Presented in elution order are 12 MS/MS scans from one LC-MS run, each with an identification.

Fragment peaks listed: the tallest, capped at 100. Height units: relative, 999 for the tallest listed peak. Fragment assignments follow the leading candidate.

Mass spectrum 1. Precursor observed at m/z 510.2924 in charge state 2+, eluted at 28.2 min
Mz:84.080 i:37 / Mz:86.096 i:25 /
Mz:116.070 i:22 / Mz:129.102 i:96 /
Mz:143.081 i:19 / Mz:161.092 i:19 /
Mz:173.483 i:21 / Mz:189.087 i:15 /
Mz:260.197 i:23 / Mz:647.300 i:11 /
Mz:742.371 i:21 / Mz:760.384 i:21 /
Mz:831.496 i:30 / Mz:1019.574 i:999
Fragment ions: 260.20 -> y2 +KL; 831.50 -> y7; 189.09 -> b2 +ST; 647.30 -> b6; 760.38 -> b7 +I; 742.37 -> b7-18; 161.09 -> a2; 1019.57 -> prec; 84.08 -> imm K-17; 86.10 -> imm L/I
Assignment: STNDKTIKL
Est. probability: 90%
Lower-ranked matches: -
Mass error: +4.3 ppm | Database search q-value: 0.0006

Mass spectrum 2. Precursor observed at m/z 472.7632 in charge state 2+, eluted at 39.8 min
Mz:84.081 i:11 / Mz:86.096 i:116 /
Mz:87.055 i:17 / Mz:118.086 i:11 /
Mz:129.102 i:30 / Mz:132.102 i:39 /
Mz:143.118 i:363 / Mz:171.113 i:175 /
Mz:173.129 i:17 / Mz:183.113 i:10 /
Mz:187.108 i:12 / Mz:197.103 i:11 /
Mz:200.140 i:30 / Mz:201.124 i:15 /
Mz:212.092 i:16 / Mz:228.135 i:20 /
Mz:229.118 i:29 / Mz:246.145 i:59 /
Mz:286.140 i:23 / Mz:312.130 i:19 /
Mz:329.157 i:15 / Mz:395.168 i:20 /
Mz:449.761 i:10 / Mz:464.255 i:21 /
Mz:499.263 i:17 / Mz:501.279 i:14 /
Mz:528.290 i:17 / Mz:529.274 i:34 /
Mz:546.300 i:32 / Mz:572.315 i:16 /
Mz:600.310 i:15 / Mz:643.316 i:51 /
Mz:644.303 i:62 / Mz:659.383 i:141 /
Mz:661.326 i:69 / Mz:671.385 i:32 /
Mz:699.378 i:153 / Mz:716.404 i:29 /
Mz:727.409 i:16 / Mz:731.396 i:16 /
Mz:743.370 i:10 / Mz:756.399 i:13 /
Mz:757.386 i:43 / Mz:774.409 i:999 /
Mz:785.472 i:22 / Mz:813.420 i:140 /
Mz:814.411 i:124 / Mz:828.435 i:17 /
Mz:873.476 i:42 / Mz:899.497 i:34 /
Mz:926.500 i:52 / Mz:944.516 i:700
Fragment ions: 132.10 -> y1 +L; 246.15 -> y2 +N; 659.38 -> y6; 774.41 -> y7 +D; 873.48 -> y8 +V; 171.11 -> b2 +AV; 286.14 -> b3 +D; 499.26 -> b5 +GR; 600.31 -> b6 +T; 699.38 -> b7 +V; 813.42 -> b8 +N; 228.14 -> y2-18; 229.12 -> y2-17; 756.40 -> y7-18; 757.39 -> y7-17; 143.12 -> a2; 572.32 -> a6; 671.39 -> a7; 944.52 -> prec; 173.13 -> int. TV-28; 183.11 -> int. TV-18; 201.12 -> int. TV; 329.16 -> int. DGR; 86.10 -> imm L/I; 87.06 -> imm N
Assignment: AVDGRTVNL
Est. probability: 99%
Lower-ranked matches: -
Mass error: +3.3 ppm | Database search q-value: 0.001

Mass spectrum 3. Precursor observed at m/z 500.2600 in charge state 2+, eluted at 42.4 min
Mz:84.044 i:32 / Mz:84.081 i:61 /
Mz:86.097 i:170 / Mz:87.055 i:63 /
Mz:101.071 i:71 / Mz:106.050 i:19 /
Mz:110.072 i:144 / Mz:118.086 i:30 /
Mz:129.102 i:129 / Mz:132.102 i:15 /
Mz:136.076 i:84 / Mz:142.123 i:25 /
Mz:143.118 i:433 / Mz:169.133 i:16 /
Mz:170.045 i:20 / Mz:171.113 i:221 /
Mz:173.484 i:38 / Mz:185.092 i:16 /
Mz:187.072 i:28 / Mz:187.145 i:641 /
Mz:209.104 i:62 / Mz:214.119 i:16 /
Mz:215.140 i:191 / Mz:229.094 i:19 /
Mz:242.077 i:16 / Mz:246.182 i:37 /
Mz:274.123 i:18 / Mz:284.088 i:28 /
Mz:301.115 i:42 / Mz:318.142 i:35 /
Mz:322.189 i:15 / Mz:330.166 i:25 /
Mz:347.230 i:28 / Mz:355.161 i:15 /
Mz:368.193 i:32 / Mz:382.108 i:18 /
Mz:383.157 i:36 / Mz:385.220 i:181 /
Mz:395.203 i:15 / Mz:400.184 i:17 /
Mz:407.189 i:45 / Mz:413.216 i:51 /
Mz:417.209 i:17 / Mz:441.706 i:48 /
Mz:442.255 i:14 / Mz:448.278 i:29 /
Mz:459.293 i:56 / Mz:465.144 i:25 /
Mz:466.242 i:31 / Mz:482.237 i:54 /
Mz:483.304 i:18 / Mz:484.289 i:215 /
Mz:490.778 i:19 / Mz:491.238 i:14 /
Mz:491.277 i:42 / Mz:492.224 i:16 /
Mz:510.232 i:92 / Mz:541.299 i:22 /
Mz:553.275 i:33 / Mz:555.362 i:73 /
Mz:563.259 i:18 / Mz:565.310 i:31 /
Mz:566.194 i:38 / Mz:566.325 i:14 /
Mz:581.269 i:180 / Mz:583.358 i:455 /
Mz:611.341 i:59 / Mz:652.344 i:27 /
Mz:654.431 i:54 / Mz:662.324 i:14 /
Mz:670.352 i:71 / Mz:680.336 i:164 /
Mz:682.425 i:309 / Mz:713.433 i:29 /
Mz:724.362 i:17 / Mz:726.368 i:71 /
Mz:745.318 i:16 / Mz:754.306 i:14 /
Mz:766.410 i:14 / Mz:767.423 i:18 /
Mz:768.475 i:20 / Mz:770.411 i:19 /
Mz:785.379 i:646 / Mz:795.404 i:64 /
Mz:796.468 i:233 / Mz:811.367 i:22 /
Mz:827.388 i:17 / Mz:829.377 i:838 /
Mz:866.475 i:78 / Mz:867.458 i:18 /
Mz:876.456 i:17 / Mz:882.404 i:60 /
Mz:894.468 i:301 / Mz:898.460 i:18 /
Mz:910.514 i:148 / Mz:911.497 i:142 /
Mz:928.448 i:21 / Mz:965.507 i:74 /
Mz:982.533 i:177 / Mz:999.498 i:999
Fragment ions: 106.05 -> y1 +S; 413.22 -> y4 +HAV; 670.35 -> y7 +GSL; 785.38 -> y8 +D; 898.46 -> y9 +L; 215.14 -> b2 +TL; 330.17 -> b3 +D; 724.36 -> b7; 795.40 -> b8 +A; 894.47 -> b9 +V; 395.20 -> y4-18; 652.34 -> y7-18; 876.46 -> b9-18; 187.15 -> a2; 866.48 -> a9; 322.19 -> int. LHA; 86.10 -> imm L/I; 110.07 -> imm H
Assignment: TLDGSLHAVS
Est. probability: 99%
Lower-ranked matches: -
Mass error: +2.2 ppm | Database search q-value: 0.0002
Probably mixed in: AVCDYTTKV, 2+, precursor 500.24. Ions: 118.09 -> y1; 171.11 -> b2; 246.18 -> y2; 274.12 -> b3; 347.23 -> y3; 448.28 -> y4; 611.34 -> y5; 726.37 -> y6; 754.31 -> b7; 829.38 -> y7; 882.40 -> b8; 928.45 -> y8

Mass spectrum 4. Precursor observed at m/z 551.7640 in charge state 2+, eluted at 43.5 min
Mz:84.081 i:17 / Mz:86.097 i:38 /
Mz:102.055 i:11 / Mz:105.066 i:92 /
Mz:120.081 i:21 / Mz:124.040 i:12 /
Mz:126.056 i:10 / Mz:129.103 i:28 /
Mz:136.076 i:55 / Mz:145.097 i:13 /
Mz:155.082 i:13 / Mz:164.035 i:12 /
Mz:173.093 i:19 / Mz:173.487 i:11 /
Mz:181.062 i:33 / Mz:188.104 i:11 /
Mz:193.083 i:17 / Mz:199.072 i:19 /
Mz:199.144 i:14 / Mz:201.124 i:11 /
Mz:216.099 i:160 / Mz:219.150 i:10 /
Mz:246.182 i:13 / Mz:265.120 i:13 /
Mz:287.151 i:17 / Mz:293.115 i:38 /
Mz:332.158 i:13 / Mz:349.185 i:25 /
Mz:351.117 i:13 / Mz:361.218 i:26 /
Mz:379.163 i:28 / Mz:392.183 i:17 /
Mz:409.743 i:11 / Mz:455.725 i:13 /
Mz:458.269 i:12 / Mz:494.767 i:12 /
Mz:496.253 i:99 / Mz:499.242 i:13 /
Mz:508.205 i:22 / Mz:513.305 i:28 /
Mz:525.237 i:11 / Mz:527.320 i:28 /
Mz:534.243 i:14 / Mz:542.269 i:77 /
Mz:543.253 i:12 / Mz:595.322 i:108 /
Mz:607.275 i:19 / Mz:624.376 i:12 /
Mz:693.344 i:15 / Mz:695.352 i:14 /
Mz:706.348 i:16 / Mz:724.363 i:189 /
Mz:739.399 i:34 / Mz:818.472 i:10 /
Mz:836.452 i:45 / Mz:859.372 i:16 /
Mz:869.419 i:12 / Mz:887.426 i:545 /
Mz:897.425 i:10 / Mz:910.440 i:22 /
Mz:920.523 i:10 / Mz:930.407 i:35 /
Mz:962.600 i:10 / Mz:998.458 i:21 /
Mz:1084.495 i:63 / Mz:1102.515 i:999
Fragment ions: 193.08 -> y2 +SS; 349.19 -> y3 +R; 496.25 -> y4 +F; 595.32 -> y5 +V; 724.36 -> y6 +E; 887.43 -> y7 +Y; 216.10 -> b2 +SQ; 379.16 -> b3 +Y; 508.21 -> b4 +E; 607.28 -> b5 +V; 910.44 -> b7 +FR; 455.73 -> b7^2; 499.24 -> b8^2 +S; 332.16 -> y3-17; 706.35 -> y6-18; 869.42 -> y7-18; 998.46 -> y8-17; 199.07 -> b2-17; 188.10 -> a2; 543.25 -> prec-17^2; 1102.52 -> prec; 265.12 -> int. YE-28; 293.12 -> int. YE; 392.18 -> int. YEV; 102.06 -> imm E; 120.08 -> imm F; 136.08 -> imm Y
Assignment: SQYEVFRSS
Est. probability: 99%
Lower-ranked matches: -
Mass error: +4.0 ppm | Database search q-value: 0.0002

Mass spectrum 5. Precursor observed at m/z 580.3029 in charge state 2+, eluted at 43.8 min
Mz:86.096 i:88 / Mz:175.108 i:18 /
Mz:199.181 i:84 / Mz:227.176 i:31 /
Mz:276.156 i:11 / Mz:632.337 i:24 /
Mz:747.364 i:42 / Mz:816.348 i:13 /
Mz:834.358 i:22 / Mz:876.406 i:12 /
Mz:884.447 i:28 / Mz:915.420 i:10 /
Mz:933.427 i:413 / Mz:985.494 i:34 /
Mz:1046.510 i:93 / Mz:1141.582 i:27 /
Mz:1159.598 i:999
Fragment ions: 175.11 -> y2 +GV; 276.16 -> y3 +T; 632.34 -> y6 +REA; 747.36 -> y7 +D; 876.41 -> y8 +E; 933.43 -> y9 +G; 1046.51 -> y10 +L; 227.18 -> b2 +IL; 884.45 -> b8; 985.49 -> b9 +T; 915.42 -> y9-18; 199.18 -> a2; 1159.60 -> prec; 86.10 -> imm L/I
Assignment: ILGEDREATGV
Est. probability: 99%
Lower-ranked matches: -
Mass error: +2.7 ppm | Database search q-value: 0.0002

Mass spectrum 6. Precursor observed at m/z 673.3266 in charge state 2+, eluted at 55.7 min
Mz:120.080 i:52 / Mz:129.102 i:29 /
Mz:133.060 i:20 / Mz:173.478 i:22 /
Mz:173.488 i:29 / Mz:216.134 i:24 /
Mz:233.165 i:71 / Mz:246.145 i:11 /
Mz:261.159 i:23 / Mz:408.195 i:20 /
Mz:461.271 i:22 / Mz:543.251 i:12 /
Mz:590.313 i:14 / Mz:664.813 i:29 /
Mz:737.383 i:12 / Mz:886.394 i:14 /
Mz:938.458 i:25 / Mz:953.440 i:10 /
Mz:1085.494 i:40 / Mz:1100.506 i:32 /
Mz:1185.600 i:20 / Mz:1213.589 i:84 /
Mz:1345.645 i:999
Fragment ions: 133.06 -> y1 +N; 246.15 -> y2 +L; 461.27 -> y4 +SK; 590.31 -> y5 +E; 737.38 -> y6 +F; 938.46 -> y8 +SN; 1085.49 -> y9 +M[Oxidation]; 543.25 -> y9^2; 261.16 -> b2 +FI; 408.20 -> b3 +M[Oxidation]; 1100.51 -> b9; 1213.59 -> b10 +L; 233.17 -> a2; 1185.60 -> a10; 664.81 -> prec-17^2; 1345.65 -> prec; 120.08 -> imm F
Assignment: FIM[Oxidation]SNFESKLN
Est. probability: 99%
Lower-ranked matches: -
Mass error: +0.2 ppm | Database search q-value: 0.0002

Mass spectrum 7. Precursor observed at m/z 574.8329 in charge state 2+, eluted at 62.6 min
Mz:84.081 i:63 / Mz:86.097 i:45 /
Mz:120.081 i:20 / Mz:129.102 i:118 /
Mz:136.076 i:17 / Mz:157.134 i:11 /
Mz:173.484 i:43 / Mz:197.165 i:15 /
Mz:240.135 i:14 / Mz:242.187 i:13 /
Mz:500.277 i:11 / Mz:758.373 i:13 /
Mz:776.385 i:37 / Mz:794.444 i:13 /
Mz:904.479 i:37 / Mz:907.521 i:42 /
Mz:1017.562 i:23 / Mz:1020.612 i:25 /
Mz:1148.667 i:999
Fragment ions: 242.19 -> b2 +KL; 776.39 -> b6; 904.48 -> b7 +K; 1017.56 -> b8 +L; 758.37 -> b6-18; 500.28 -> b8-18^2; 84.08 -> imm K-17; 86.10 -> imm L/I; 120.08 -> imm F
Assignment: KLFEEEKLL
Est. probability: 90%
Lower-ranked matches: -
Mass error: +2.1 ppm | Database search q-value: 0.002

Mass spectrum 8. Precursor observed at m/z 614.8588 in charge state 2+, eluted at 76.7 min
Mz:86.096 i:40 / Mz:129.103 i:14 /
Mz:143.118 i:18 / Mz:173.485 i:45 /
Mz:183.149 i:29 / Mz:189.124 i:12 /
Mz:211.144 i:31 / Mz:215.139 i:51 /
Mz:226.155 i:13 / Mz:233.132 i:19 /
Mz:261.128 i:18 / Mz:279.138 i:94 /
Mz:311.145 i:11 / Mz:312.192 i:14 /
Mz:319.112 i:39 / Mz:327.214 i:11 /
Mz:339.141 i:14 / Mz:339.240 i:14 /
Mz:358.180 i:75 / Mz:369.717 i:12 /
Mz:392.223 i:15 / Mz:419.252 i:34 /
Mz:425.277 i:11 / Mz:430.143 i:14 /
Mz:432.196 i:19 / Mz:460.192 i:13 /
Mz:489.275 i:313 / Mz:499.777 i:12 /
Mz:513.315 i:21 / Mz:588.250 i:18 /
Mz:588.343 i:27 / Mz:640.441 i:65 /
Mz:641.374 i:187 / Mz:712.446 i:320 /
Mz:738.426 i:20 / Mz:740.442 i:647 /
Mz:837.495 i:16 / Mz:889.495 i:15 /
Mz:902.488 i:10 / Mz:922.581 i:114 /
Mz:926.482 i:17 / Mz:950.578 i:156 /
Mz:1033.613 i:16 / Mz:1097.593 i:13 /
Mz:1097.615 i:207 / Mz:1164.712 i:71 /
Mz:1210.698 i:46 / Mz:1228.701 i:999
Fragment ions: 279.14 -> y2 +M[Oxidation]L; 392.22 -> y3 +L; 489.28 -> y4 +P; 588.34 -> y5 +V; 327.21 -> b3 +GLR; 513.32 -> b5 +SV; 641.37 -> b6 +Q; 740.44 -> b7 +V; 837.50 -> b8 +P; 419.25 -> b8^2; 950.58 -> b9 +L; 1097.62 -> b10 +M[Oxidation]; 215.14 -> y2-64; 261.13 -> y2-18; 425.28 -> y4-64; 1033.61 -> b10-64; 143.12 -> a2; 712.45 -> a7; 922.58 -> a9; 183.15 -> int. PL-28; 211.14 -> int. PL; 358.18 -> int. PLM[Oxidation]; 86.10 -> imm L/I
Assignment: GLRSVQVPLM[Oxidation]L
Est. probability: 99%
Lower-ranked matches: -
Mass error: +1.7 ppm | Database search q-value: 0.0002

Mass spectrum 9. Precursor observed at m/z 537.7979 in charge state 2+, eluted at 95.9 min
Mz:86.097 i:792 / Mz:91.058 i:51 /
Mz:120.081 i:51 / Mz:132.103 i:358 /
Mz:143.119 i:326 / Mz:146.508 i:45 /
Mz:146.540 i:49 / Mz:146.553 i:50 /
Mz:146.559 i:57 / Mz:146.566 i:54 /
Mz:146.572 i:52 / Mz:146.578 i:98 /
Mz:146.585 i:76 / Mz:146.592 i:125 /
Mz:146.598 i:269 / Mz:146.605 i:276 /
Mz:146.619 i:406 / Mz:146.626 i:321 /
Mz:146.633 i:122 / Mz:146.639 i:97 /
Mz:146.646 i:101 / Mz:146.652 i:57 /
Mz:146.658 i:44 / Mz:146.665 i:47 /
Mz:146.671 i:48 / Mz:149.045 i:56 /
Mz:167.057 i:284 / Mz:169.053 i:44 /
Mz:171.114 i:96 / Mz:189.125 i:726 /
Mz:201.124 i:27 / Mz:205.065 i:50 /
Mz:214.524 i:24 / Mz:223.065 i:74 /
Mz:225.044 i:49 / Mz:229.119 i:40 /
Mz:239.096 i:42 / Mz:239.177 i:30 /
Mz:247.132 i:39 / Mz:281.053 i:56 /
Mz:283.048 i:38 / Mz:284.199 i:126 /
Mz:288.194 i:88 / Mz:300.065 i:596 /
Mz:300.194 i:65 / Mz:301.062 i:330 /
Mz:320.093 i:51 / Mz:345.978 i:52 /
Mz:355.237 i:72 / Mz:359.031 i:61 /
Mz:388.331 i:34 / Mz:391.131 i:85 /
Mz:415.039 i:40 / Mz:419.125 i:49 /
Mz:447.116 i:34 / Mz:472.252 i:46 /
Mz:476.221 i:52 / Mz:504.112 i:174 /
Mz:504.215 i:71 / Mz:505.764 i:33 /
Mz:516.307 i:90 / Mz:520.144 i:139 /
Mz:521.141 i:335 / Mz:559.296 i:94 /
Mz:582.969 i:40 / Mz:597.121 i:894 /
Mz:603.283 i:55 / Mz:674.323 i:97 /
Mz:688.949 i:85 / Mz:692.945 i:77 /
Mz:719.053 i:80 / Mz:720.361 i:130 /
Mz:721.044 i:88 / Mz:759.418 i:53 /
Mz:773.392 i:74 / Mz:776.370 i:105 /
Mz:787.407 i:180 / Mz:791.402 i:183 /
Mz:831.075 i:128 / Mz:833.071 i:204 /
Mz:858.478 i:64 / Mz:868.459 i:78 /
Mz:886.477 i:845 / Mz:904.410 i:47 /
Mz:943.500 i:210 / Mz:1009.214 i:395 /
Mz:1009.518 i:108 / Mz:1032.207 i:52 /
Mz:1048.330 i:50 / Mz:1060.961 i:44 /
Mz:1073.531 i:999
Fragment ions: 132.10 -> y1 +L; 189.13 -> y2 +G; 288.19 -> y3 +V; 516.31 -> y5 +DL; 720.36 -> y7 +GM[Oxidation]; 791.40 -> y8 +A; 171.11 -> b2 +GL; 284.20 -> b3 +I; 355.24 -> b4 +A; 559.30 -> b6 +GM[Oxidation]; 674.32 -> b7 +D; 787.41 -> b8 +L; 886.48 -> b9 +V; 943.50 -> b10 +G; 773.39 -> y8-18; 868.46 -> b9-18; 143.12 -> a2; 759.42 -> a8; 858.48 -> a9; 320.09 -> int. GM[Oxidation]D; 391.13 -> int. AGM[Oxidation]D; 86.10 -> imm L/I
Assignment: GLIAGM[Oxidation]DLVGL
Est. probability: 99%
Lower-ranked matches: -
Mass error: +2.0 ppm | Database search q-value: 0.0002

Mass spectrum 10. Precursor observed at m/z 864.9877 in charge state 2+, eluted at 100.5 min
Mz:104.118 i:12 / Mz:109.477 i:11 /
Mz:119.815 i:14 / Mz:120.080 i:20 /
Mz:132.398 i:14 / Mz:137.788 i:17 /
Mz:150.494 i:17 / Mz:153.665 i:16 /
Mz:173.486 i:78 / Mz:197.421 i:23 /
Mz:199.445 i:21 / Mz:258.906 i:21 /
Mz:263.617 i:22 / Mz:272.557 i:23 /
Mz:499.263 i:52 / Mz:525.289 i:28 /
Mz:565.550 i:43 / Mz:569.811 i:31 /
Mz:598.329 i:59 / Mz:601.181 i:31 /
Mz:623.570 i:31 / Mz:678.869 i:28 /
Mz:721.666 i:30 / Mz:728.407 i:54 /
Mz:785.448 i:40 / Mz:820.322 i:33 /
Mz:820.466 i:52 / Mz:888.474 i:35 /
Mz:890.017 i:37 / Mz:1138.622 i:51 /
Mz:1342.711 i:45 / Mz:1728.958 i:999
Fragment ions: 820.47 -> y9; 499.26 -> b4; 598.33 -> b5 +V; 1138.62 -> b11; 569.81 -> b11^2; 1342.71 -> b13 +FG; 728.41 -> b14^2 +I; 525.29 -> b10-18^2; 1728.96 -> prec; 120.08 -> imm F
Assignment: RQVDVPTLTGAFGILAA
Est. probability: 90%
Lower-ranked matches: -
Mass error: +2.2 ppm | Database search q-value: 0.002

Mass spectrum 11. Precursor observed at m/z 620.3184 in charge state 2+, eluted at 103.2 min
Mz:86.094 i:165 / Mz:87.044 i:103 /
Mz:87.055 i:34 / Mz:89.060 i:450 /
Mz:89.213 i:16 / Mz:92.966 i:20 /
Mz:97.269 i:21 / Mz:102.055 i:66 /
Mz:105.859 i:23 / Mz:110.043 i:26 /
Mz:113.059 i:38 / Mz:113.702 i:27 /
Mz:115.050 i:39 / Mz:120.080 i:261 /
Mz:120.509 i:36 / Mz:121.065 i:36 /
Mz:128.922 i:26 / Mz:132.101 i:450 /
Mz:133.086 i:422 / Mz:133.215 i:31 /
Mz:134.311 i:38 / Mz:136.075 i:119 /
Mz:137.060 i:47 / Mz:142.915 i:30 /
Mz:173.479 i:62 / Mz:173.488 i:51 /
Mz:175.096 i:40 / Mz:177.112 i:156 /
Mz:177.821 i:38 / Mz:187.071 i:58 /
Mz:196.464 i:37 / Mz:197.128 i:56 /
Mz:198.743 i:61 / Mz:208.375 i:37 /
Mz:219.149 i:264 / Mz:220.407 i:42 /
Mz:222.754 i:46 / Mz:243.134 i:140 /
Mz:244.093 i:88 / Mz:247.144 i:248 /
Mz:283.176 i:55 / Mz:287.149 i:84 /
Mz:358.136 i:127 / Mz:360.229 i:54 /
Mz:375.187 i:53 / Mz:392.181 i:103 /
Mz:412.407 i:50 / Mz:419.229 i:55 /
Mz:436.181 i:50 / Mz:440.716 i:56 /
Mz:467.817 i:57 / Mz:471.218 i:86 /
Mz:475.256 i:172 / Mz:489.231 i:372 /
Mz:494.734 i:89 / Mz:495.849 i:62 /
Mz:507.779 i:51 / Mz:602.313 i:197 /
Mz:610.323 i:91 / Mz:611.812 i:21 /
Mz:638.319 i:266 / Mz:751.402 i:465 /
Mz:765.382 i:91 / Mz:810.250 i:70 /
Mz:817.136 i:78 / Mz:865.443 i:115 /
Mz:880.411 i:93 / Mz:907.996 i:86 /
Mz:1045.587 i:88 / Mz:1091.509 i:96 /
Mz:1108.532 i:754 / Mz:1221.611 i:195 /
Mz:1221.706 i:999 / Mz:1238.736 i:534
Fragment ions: 132.10 -> y1 +L; 375.19 -> y4 +GGE; 489.23 -> y5 +N; 602.31 -> y6 +I; 765.38 -> y7 +Y; 880.41 -> y8 +D; 247.14 -> b2 +FV; 360.23 -> b3 +L; 475.26 -> b4 +D; 638.32 -> b5 +Y; 751.40 -> b6 +I; 865.44 -> b7 +N; 1108.53 -> b10 +GGE; 243.13 -> y2-18; 471.22 -> y5-18; 1091.51 -> b10-17; 219.15 -> a2; 610.32 -> a5; 611.81 -> prec-17^2; 115.05 -> int. GG; 187.07 -> int. GE; 244.09 -> int. GGE; 358.14 -> int. NGGE; 392.18 -> int. LDY; 86.09 -> imm L/I; 87.06 -> imm N; 102.06 -> imm E; 120.08 -> imm F; 136.08 -> imm Y
Assignment: FVLDYINGGEL
Est. probability: 99%
Lower-ranked matches: -
Mass error: +3.2 ppm | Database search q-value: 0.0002

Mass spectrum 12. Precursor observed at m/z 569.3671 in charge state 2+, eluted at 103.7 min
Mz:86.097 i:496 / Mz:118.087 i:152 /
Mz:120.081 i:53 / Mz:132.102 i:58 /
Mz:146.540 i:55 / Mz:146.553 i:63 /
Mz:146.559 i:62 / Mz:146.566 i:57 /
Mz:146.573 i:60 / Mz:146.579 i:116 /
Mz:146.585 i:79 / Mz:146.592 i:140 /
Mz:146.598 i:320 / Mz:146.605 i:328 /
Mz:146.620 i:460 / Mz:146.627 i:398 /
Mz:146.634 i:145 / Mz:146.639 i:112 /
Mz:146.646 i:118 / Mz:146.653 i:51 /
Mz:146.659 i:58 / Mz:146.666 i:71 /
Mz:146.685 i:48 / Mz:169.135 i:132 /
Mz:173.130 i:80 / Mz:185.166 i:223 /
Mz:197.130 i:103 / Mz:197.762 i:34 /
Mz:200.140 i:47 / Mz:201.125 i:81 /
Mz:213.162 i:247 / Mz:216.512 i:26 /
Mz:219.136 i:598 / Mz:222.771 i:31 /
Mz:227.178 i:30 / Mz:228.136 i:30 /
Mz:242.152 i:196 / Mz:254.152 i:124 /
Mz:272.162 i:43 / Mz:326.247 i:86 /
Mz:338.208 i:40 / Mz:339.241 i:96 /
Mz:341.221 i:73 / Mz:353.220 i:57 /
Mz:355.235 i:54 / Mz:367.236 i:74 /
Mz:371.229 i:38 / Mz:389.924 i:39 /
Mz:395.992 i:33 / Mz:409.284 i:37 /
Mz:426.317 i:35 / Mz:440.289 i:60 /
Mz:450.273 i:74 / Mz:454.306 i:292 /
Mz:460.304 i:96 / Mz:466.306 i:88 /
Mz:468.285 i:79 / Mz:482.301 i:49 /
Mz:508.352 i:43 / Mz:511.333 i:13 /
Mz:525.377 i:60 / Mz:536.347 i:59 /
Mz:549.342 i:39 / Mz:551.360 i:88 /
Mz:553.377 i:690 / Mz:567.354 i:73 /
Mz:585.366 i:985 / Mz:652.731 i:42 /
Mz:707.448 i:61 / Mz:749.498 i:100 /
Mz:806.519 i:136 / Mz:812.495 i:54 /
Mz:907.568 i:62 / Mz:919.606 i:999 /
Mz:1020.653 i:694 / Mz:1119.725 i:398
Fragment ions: 118.09 -> y1 +V; 219.14 -> y2 +T; 585.37 -> y6; 812.50 -> y8 +QV; 213.16 -> b2 +VI; 326.25 -> b3 +L; 454.31 -> b4 +Q; 553.38 -> b5 +V; 749.50 -> b7 +PV; 806.52 -> b8 +G; 919.61 -> b9 +L; 1020.65 -> b10 +T; 201.13 -> y2-18; 371.23 -> y4-18; 567.35 -> y6-18; 907.57 -> y9-18; 536.35 -> b5-17; 185.17 -> a2; 525.38 -> a5; 169.14 -> int. VP-28; 197.13 -> int. VP; 200.14 -> int. QV-28; 227.18 -> int. IL; 228.14 -> int. QV; 242.15 -> int. LQ; 254.15 -> int. PVG; 272.16 -> int. GLT; 341.22 -> int. LQV; 353.22 -> int. VPVG; 355.24 -> int. ILQ; 367.24 -> int. PVGL; 468.29 -> int. PVGLT; 86.10 -> imm L/I
Assignment: VILQVPVGLTV
Est. probability: 99%
Lower-ranked matches: -
Mass error: +2.4 ppm | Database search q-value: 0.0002

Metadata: Sample from Homo sapiens. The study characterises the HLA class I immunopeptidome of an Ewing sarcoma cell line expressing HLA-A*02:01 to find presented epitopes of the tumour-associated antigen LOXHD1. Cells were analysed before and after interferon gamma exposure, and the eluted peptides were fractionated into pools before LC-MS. Sample conditions: run type: fraction series; strain: SK-N-MC expressing HLA-A*02:01; material: cells; health: Ewing sarcoma; treatment: untreated; extract: HLA class I peptides (bb7.2 immunoprecipitation); fraction: 4. Prep note: protease digestion skipped. Instrument of acquisition: Orbitrap Fusion.